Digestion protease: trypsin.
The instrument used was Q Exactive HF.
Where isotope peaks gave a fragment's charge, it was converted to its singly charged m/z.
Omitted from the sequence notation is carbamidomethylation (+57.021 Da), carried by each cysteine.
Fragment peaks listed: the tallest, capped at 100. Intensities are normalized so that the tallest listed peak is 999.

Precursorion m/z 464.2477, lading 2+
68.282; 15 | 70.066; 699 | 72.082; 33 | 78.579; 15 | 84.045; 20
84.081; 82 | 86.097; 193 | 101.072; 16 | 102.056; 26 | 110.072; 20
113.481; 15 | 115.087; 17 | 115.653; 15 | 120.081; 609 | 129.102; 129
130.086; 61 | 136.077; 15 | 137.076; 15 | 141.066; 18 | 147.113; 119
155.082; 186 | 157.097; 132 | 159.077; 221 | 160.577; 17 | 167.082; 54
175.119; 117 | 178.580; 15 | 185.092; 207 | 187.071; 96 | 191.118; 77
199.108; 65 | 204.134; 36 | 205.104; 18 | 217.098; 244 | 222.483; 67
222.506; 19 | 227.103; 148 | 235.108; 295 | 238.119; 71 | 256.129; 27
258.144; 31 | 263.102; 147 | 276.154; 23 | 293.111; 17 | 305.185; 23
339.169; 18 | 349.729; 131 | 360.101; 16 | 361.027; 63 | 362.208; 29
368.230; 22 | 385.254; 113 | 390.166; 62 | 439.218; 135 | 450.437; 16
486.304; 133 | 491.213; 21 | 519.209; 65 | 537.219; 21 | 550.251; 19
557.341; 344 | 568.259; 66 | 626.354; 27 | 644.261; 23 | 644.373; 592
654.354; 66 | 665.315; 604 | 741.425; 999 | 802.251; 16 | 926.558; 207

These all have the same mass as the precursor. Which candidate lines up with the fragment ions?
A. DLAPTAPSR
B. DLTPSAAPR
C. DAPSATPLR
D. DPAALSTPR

Choose C, DAPSATPLR.

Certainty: high, 99%
Fragment matches: immonium P at 70.066, immonium L/I at 86.097, internal PS-CO at 157.097, a2 at 159.077, internal PS-H2O at 167.082, y1 at 175.119, internal PS at 185.092, b2 at 187.071, internal TP at 199.108, a3 at 256.129, y7-H2O 2+ at 362.208, y3-NH3 at 368.230, y3 at 385.254, y4 at 486.304, y5 at 557.341, y6 at 644.373, y7 at 741.425